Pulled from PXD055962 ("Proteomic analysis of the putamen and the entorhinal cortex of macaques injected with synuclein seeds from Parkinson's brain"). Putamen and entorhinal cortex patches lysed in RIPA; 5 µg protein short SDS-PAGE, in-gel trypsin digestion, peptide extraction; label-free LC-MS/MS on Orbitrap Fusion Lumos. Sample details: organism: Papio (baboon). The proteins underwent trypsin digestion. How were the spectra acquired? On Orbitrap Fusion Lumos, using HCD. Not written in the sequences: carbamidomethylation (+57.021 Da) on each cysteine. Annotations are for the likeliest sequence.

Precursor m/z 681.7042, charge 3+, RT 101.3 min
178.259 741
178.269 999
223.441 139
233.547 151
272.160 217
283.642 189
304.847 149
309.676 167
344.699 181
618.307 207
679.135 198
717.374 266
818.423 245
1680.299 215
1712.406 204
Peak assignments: 618.307 y(5); 717.374 y(6) +V; 818.423 y(7) +T; 272.160 b(3) +GLT
Candidate: GLTLIELWEGLTVDDIQK (prob. 60%) or other (prob. 40%)